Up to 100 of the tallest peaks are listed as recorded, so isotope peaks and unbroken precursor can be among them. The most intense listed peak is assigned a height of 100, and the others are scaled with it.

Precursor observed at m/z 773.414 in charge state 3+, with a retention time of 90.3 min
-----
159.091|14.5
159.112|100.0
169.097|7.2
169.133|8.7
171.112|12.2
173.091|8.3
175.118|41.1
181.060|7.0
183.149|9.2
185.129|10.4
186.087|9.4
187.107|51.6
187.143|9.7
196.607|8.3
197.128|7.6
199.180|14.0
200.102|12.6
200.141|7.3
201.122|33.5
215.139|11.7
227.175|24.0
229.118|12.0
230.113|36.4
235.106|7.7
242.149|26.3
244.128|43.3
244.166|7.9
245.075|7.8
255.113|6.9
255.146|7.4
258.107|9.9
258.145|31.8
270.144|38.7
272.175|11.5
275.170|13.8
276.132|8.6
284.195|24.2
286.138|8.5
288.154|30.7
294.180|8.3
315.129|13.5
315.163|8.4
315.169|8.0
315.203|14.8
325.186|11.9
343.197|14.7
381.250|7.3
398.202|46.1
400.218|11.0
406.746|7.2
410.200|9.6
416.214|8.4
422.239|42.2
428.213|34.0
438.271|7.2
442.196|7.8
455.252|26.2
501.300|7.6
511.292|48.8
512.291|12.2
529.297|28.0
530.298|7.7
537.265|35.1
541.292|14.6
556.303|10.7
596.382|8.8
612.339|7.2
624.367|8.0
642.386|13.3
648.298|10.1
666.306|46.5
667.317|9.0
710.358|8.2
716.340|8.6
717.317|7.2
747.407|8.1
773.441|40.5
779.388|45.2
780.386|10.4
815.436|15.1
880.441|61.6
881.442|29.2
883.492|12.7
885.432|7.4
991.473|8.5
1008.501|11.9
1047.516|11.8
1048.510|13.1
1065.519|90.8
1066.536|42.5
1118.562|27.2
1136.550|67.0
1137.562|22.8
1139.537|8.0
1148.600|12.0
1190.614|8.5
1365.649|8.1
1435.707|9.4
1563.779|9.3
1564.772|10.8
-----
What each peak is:
275.17: y(2)
422.24: y(3)
537.27: y(4)
666.31: y(5)
779.39: y(6)
880.44: y(7)
1008.50: y(8)
1065.52: y(9)
1136.55: y(10)
1435.71: y(13)
1563.78: y(15)
187.11: b(2)
288.15: b(3)
416.21: b(5)
529.30: b(6)
642.39: b(7)
258.15: y(2)-NH3
648.30: y(5)-H2O
991.47: y(8)-NH3
1047.52: y(9)-H2O
169.10: b(2)-H2O
270.14: b(3)-H2O
398.20: b(5)-H2O
511.29: b(6)-H2O
624.37: b(7)-H2O
159.11: a(2)
501.30: a(6)
171.11: internal-GI
173.09: internal-TA
185.13: internal-LA
186.09: internal-GQ
187.14: internal-TL-CO
197.13: internal-TL-H2O
199.18: internal-II-CO
200.10: internal-GAA
201.12: internal-VT
215.14: internal-TL
227.18: internal-II
229.12: internal-DL
230.11: internal-QT
242.15: internal-AGI
245.08: internal-ED
258.11: internal-AAD
276.13: internal-FQ
284.20: internal-GII
315.13: internal-GAAD
325.19: internal-QTL-H2O
343.20: internal-QTL
400.22: internal-GQTL
512.29: b(6)-H2O M+1
530.30: b(6) M+1
780.39: y(6) M+1
881.44: y(7) M+1
1048.51: y(9)-H2O M+1
1137.56: y(10) M+1
1564.77: y(15) M+1
Assignment: SVTAGIILGAADLAGQTLEDFQK - 99%
Molecular formula: C102H168N26O35; Monoisotopic mass: 2317.2165 Da; Backbone bonds with an ion: 16 of 22; Protein match: Uncharacterized protein (PHATRDRAFT_31436, B7FRB9); Position in protein: 65-87; Protein's organism: Phaeodactylum tricornutum; Precursor neutral mass: 2317.220 Da

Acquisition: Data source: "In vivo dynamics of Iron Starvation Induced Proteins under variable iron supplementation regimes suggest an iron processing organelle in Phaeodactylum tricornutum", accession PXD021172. The sample was taken from Phaeodactylum tricornutum. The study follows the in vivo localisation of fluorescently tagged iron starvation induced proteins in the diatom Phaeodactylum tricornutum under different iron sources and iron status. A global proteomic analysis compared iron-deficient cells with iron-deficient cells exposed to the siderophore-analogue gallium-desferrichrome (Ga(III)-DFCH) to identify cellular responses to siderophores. Sample conditions: material: cells. Protease used: trypsin. Note that the instrument was Q Exactive Plus.